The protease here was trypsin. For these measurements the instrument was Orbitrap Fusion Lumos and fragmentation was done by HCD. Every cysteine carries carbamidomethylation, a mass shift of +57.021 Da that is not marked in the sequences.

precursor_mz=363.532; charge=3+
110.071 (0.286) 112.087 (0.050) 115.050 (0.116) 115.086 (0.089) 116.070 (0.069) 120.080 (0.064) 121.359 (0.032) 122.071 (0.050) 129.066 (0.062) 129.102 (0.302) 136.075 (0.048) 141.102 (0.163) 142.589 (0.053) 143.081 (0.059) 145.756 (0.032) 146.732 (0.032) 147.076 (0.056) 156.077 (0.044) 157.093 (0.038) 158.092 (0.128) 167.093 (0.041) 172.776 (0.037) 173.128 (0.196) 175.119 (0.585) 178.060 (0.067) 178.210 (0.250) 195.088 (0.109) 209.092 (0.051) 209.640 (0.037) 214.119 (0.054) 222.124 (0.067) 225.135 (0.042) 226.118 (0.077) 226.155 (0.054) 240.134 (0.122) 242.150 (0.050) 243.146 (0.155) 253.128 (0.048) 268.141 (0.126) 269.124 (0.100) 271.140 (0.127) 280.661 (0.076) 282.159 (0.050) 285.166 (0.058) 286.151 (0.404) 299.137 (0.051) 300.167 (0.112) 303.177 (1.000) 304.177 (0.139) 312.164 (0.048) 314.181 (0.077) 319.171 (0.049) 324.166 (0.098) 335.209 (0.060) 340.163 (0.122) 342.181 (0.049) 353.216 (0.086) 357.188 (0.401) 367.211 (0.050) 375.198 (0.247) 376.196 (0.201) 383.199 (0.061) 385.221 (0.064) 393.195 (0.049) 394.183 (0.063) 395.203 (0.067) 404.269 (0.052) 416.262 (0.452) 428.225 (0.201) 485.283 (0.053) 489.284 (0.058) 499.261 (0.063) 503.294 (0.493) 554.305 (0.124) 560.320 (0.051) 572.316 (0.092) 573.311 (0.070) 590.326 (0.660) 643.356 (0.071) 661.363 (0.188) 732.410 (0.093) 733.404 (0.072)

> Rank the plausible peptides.
1. NK[+114.0429]AASSIQR [near certain, 99%]

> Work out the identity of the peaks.
mz,ion
303.177,y2
590.326,y5
175.119,y1
503.294,y4
416.262,y3
286.151,y2-NH3
357.188,b2
428.225,b3
661.363,y6
243.146,y4-H2O^2
158.092,y1-NH3
340.163,b2-NH3
572.316,y5-H2O
115.086,internal-AA-CO
314.181,internal-K[+114.0429]A
643.356,y6-H2O
385.221,internal-K[+114.0429]AA
499.261,b4
143.081,internal-AA
285.166,y2-H2O
485.283,y4-H2O
242.150,internal-IQ
112.087,imm(R-NH3)